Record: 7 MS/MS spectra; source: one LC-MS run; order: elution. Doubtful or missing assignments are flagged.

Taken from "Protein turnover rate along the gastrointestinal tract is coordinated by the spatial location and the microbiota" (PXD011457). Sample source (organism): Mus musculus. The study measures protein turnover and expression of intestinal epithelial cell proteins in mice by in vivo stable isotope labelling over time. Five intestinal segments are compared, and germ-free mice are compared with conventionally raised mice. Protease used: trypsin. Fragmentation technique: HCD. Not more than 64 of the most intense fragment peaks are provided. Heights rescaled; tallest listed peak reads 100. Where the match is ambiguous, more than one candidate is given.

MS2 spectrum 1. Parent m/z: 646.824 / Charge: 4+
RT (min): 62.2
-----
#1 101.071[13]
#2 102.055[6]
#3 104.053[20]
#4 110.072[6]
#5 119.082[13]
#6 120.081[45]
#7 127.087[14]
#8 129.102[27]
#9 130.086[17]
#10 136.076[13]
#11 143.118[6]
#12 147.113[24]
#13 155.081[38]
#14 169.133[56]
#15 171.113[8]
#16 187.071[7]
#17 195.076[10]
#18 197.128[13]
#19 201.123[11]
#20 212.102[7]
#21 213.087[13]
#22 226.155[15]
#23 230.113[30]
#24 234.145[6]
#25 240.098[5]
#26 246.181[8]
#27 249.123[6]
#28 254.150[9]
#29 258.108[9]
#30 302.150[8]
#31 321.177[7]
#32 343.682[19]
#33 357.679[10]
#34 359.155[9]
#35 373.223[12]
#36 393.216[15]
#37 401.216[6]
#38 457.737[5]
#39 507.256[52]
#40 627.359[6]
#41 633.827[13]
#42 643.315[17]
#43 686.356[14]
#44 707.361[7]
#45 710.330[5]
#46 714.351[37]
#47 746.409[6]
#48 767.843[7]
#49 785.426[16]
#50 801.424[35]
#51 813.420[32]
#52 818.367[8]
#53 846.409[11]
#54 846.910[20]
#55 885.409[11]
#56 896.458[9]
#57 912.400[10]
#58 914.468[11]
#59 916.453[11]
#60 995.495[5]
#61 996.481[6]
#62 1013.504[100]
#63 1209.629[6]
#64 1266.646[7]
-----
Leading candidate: AN[Deamidated]SVRNAVTQEFGPVPDTARYYK
Est. probability: 95%
Other contenders: n/a
Chemical formula: C114H174N32O37
Bonds covered: 12 of 22
Peak assignments:
101.071,imm Q
102.055,imm E
120.081,imm F
127.087,internal GP-CO
129.102,y(1)-H2O
130.086,y(1)-NH3
136.076,imm Y
143.118,internal AV-CO
147.113,y(1)
155.081,internal GP
169.133,internal PV-CO
171.113,internal AV
187.071,b(2)
197.128,internal PV
201.123,internal VT
212.102,internal TQ-H2O
213.087,internal PD
230.113,internal TQ
240.098,internal QE-H2O
254.150,internal GPV
258.108,internal QE
302.150,internal FGP
357.679,b(7)^2+
359.155,internal TQE
401.216,y(6)^2+
457.737,b(9)^2+
507.256,y(8)^2+
633.827,y(11)^2+
643.315,b(6)
686.356,a(7)
707.361,y(12)^2+
714.351,b(7)
785.426,a(8)
801.424,y(6)
813.420,b(8)
896.458,b(9)-H2O
914.468,b(9)
916.453,y(7)
995.495,y(8)-H2O
996.481,y(8)-NH3
1013.504,y(8)
1209.629,y(10)
1266.646,y(11)

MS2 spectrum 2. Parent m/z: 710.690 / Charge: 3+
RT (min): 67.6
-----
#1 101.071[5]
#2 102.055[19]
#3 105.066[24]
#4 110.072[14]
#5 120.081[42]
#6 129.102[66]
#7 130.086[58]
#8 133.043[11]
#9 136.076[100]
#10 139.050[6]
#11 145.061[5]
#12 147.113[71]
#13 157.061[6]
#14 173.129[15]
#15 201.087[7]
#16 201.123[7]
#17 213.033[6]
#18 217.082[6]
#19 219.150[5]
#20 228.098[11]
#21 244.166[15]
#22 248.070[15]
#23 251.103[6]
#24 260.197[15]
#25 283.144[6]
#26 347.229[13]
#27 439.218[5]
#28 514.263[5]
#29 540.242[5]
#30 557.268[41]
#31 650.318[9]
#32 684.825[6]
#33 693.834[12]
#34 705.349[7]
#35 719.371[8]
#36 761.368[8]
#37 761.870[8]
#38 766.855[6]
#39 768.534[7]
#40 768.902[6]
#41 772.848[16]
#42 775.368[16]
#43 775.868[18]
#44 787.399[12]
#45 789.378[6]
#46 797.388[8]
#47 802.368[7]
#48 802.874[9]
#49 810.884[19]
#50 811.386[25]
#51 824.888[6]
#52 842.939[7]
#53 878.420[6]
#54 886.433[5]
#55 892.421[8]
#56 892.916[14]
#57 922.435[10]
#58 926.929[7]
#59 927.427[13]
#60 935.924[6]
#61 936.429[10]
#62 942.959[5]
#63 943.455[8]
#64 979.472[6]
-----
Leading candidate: [Carbamyl]-ERIDTRNELESYAYSLK
Est. probability: 80%
Other contenders: n/a
Peak assignments:
102.055,imm E
129.102,y(1)-H2O
130.086,y(1)-NH3
136.076,imm Y
145.061,a(1)
147.113,y(1)
173.129,internal SL-CO
201.123,internal SL
217.082,internal DT
251.103,internal SY
260.197,y(2)
347.229,y(3)
540.242,b(4)-NH3
557.268,b(4)
650.318,b(10)^2+
684.825,b(11)-H2O^2+
693.834,b(11)^2+
766.855,b(12)-NH3^2+
775.368,b(12)^2+
775.868,b(12)^2+ M+1
787.399,y(13)^2+
797.388,b(6)-NH3
802.368,b(13)-NH3^2+
802.874,b(13)-NH3^2+ M+1
810.884,b(13)^2+
811.386,b(13)^2+ M+1
892.421,b(14)^2+
892.916,b(14)^2+ M+1
926.929,b(15)-H2O^2+
927.427,b(15)-NH3^2+
935.924,b(15)^2+
936.429,b(15)^2+ M+1

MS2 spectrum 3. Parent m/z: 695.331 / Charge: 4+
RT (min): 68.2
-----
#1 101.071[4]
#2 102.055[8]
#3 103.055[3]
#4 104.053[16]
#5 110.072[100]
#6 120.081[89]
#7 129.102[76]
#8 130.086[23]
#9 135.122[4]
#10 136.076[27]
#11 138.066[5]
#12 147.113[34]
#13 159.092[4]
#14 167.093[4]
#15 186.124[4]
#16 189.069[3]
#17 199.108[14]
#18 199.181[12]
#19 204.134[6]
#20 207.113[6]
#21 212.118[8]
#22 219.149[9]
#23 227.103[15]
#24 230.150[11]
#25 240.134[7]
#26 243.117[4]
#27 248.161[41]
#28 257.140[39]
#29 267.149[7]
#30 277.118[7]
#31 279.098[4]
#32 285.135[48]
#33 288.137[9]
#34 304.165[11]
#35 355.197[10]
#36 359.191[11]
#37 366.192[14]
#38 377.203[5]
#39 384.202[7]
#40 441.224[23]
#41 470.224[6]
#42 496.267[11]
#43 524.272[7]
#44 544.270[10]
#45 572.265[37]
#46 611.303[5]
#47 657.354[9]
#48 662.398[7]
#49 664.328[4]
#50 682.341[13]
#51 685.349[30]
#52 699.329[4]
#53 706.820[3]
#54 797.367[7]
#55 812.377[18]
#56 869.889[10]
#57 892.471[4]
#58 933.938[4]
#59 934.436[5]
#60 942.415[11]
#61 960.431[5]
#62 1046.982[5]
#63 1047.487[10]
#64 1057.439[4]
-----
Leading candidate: HFVGMLPEKDC[Carbamidomethyl]RYALYDASFETK via the M+1 peak
Est. probability: 99%
Other contenders: n/a
Chemical formula: C125H185N31O37S2
Bonds covered: 16 of 22
Peak assignments:
102.055,imm E
104.053,imm M
110.072,imm H
120.081,imm F
129.102,y(1)-H2O
130.086,y(1)-NH3
136.076,imm Y
147.113,y(1)
189.069,internal GM
199.108,internal PE-CO
227.103,internal PE
230.150,y(2)-H2O
248.161,y(2)
257.140,a(2)
277.118,internal FE
279.098,internal YD
285.135,b(2)
288.137,internal VGM
304.165,internal FVG
355.197,internal PEK
359.191,y(3)-H2O
366.192,b(3)-H2O
377.203,y(3)
384.202,b(3)
441.224,b(4)
470.224,internal PEKD
524.272,y(4)
544.270,a(5)
572.265,b(5)
611.303,y(5)
657.354,a(6)
664.328,y(6)-H2O
682.341,y(6)
685.349,b(6)
699.329,b(17)^3+
797.367,y(7)
812.377,y(13)^2+
869.889,y(14)^2+
933.938,y(15)^2+
934.436,y(15)^2+ M+1
942.415,y(8)-H2O
960.431,y(8)
1046.982,y(17)^2+
1047.487,y(17)^2+ M+1

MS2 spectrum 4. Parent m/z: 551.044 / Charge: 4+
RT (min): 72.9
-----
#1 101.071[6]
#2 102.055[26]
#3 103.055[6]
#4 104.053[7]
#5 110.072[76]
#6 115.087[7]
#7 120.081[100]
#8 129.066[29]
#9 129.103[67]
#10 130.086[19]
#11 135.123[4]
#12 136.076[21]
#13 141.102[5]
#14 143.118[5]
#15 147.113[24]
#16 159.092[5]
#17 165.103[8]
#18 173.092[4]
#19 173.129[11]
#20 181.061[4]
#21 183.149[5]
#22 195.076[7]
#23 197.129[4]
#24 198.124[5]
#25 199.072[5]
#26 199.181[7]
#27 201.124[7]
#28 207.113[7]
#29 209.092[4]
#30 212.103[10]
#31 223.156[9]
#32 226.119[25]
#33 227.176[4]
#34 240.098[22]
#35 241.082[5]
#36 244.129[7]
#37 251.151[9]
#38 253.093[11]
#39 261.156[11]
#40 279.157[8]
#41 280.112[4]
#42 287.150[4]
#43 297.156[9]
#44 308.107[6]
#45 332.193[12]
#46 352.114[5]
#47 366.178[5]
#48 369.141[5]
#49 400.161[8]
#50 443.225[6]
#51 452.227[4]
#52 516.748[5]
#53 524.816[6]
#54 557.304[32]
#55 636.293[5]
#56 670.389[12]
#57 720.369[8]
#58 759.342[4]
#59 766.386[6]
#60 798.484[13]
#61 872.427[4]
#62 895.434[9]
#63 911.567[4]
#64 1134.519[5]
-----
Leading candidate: EQEFRSIFDHIKLPQANK via the M+1 peak
Est. probability: 90%
Other contenders: n/a
Chemical formula: C99H154N28O29
Bonds covered: 8 of 17
Peak assignments:
101.071,imm Q
102.055,a(1)
110.072,imm H
120.081,imm F
129.103,y(1)-H2O
130.086,y(1)-NH3
147.113,y(1)
173.129,internal SI-CO
198.124,internal PQ-CO
201.124,internal SI
223.156,internal HI-CO
226.119,internal PQ
240.098,b(2)-H2O
241.082,b(2)-NH3
244.129,y(2)-NH3
251.151,internal HI
253.093,internal DH
261.156,y(2)
279.157,y(5)^2+
297.156,internal PQA
332.193,y(3)
366.178,internal DHI
369.141,b(3)-H2O
400.161,internal FDH
443.225,y(4)-NH3
524.816,y(9)^2+
557.304,y(5)
636.293,b(10)-H2O^2+
670.389,y(6)
759.342,b(6)-H2O
798.484,y(7)
872.427,b(7)-H2O
911.567,y(8)
1134.519,b(9)-H2O

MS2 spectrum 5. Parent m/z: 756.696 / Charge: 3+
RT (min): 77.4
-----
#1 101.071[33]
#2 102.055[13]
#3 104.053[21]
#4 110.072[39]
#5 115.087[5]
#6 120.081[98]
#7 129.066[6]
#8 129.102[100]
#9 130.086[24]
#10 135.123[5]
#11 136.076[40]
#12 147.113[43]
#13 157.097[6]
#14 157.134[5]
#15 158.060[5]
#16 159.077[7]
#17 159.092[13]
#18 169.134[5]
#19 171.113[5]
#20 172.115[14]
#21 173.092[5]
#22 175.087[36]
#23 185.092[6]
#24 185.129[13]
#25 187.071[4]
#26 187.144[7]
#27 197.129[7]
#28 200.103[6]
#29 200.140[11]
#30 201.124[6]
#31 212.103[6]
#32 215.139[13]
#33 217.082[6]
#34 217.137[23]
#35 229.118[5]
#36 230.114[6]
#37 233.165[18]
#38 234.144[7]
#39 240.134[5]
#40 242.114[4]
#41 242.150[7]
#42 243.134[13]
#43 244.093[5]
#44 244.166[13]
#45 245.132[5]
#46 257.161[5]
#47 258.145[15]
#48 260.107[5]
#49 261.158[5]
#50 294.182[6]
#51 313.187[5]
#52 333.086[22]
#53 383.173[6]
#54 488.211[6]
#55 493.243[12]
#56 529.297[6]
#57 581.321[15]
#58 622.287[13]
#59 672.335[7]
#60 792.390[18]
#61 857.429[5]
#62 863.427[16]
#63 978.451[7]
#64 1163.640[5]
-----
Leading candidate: AKTDLPTWSAAM[Oxidation]DAGLESMQK via the M+1 peak
Est. probability: 90%
Other contenders: n/a
Chemical formula: C96H155N25O34S2
Bonds covered: 8 of 20
Peak assignments:
101.071,imm Q
102.055,imm E
104.053,imm M
129.102,y(1)-H2O
130.086,y(1)-NH3
147.113,y(1)
159.092,imm W
200.140,b(2)
212.103,internal SAA-H2O
230.114,internal SAA
242.150,internal AGL
244.093,internal DAG
257.161,y(2)-H2O
258.145,y(2)-NH3
493.243,y(4)
529.297,b(5)
622.287,y(5)
792.390,y(7)
863.427,y(8)
978.451,y(9)

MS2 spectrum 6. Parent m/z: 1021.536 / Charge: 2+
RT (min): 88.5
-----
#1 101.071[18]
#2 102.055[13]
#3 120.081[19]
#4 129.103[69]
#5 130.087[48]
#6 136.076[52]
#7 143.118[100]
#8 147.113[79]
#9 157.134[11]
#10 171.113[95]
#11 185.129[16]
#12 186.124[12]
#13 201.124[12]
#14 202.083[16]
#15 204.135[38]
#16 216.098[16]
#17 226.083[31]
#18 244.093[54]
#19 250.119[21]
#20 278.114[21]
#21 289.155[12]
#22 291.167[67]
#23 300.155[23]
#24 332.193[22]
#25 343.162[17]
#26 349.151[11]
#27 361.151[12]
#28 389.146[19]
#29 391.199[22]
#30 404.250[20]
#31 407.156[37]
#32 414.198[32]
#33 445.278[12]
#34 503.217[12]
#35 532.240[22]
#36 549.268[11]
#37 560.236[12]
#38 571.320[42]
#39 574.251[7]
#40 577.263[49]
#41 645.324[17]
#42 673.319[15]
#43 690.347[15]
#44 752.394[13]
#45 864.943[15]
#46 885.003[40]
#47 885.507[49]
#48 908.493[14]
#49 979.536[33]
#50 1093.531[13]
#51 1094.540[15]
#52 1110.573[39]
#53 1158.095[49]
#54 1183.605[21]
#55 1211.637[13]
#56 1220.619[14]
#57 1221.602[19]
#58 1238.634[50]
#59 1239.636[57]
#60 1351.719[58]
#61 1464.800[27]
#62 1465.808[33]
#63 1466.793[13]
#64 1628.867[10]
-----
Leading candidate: AVENYLIQMARYGQLSGK via the M+1 peak
Est. probability: 99%
Other contenders: n/a
Chemical formula: C90H145N25O27S
Bonds covered: 14 of 17
Peak assignments:
101.071,imm Q
102.055,imm E
129.103,y(1)-H2O
130.087,y(1)-NH3
136.076,imm Y
143.118,a(2)
147.113,y(1)
171.113,b(2)
186.124,y(2)-H2O
201.124,internal LS
204.135,y(2)
216.098,internal EN-CO
226.083,internal EN-H2O
244.093,internal EN
250.119,internal NY-CO
278.114,internal NY
291.167,y(3)
300.155,b(3)
343.162,internal VEN
349.151,internal YGQ
389.146,internal ENY-H2O
391.199,internal NYL
404.250,y(4)
407.156,internal ENY
414.198,b(4)
549.268,a(5)
560.236,b(5)-NH3
571.320,y(6)-H2O
577.263,b(5)
673.319,b(6)-NH3
690.347,b(6)
752.394,y(7)
908.493,y(8)
979.536,y(9)
1110.573,y(10)
1220.619,y(11)-H2O
1221.602,y(11)-NH3
1238.634,y(11)
1239.636,y(11) M+1
1351.719,y(12)
1464.800,y(13)
1465.808,y(13) M+1

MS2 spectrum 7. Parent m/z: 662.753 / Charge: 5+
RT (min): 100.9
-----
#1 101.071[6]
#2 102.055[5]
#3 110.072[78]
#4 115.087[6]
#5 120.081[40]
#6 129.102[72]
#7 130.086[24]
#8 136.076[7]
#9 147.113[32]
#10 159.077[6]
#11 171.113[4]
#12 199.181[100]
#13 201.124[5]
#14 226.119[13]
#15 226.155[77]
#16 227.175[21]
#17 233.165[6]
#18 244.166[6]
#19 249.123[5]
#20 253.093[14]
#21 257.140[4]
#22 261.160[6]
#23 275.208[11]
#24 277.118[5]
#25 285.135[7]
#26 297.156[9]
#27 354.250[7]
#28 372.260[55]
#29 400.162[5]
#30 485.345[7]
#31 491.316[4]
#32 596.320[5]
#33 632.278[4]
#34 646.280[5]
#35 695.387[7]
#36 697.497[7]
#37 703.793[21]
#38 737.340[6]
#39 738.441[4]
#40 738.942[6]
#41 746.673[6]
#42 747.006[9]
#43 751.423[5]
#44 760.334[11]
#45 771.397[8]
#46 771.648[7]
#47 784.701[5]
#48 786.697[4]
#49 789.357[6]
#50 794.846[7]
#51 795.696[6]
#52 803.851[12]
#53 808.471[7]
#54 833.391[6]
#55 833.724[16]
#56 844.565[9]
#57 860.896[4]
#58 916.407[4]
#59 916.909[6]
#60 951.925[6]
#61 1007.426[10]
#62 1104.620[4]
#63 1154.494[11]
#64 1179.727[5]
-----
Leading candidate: IIFEDDRC[Carbamidomethyl]LAFHDISPQAPTHFLVIPKK via the M+2 peak
Est. probability: 90%
Other contenders: n/a
Chemical formula: C153H235N39O41S
Bonds covered: 10 of 27
Peak assignments:
101.071,imm Q
102.055,imm E
110.072,imm H
120.081,imm F
129.102,y(1)-H2O
130.086,y(1)-NH3
147.113,y(1)
199.181,a(2)
201.124,internal IS
226.119,internal PQ
226.155,internal PK
227.175,b(2)
233.165,internal IF-CO
249.123,internal FE-CO
253.093,internal HD
257.140,internal FH-CO
261.160,internal IF
275.208,y(2)
277.118,internal FE
285.135,internal FH
297.156,internal PQA
354.250,y(3)-H2O
372.260,y(3)
400.162,internal FHD
485.345,y(4)
491.316,y(8)^2+
596.320,internal PTHFL
695.387,internal PTHFLV
697.497,y(6)
738.441,y(13)^2+
738.942,y(13)^2+ M+1
844.565,y(7)
1179.727,y(10)